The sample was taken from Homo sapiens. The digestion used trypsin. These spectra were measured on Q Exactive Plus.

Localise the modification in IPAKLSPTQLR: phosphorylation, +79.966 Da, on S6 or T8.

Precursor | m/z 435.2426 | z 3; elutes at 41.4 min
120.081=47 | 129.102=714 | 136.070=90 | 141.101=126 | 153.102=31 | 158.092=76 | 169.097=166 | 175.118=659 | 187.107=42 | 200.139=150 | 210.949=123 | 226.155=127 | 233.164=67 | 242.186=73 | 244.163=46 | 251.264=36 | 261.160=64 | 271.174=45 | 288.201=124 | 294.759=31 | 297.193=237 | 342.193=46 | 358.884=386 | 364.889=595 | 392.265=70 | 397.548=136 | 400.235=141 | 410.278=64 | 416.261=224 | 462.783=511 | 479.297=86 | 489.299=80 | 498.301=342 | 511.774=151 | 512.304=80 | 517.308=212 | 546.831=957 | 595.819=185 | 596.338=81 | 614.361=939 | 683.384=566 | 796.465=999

Putting the modification on S6 matches y(4) at 517.308 and y(5) at 614.361; putting it on T8 does not. The modification sits at S6, so the peptide is IPAKLS[Phospho]PTQLR.

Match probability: 99%
Peak identities: [(175.12, "y(1)"), (288.20, "y(2)"), (416.26, "y(3)"), (517.31, "y(4)"), (614.36, "y(5)"), (511.77, "y(8)(2+)"), (595.82, "y(10)(2+)"), (397.55, "y(10)(3+)"), (410.28, "b(4)"), (158.09, "y(1)-17"), (271.17, "y(2)-17"), (683.38, "y(6)-98"), (342.19, "y(6)-98(2+)"), (796.47, "y(7)-98"), (462.78, "y(8)-98(2+)"), (498.30, "y(9)-98(2+)"), (546.83, "y(10)-98(2+)"), (392.27, "b(4)-18"), (141.10, "internal PA-28"), (169.10, "internal PA"), (200.14, "internal AK"), (242.19, "internal KL"), (297.19, "internal PAK")]